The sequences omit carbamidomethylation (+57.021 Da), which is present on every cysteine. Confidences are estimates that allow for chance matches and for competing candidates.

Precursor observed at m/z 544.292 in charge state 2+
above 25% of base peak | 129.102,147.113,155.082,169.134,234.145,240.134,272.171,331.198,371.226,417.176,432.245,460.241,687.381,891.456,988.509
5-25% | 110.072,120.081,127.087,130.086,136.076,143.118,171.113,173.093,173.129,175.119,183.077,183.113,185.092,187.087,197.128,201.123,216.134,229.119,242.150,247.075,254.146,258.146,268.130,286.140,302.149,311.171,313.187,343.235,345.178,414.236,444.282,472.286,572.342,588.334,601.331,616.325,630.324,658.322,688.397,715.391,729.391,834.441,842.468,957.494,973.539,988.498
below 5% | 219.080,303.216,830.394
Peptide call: VPGFDGALPSK (near certain)
Cleavages seen: 8 of 10
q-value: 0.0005
Residues whose order the peaks leave open: F4-D5, G6-A7
Matched peaks: 120.081 imm(F); 129.102 y(1)-H2O+; 130.086 y(1)-NH3+; 147.113 y(1)+; 169.134 a(2)+; 197.128 b(2)+; 216.134 y(2)-H2O+; 234.145 y(2)+; 242.150 GAL internal; 254.146 b(3)+; 302.149 PGF internal; 313.187 y(3)-H2O+; 331.198 y(3)+; 417.176 PGFD internal; 444.282 y(4)+; 572.342 y(6)+; 834.441 y(8)+; 891.456 y(9)+; 988.509 y(10)+

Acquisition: The analysed material came from Brachypodium distachyon. For digestion, trypsin was used. MS used: Q Exactive HF. Note that fragments of known charge are reported as if singly charged.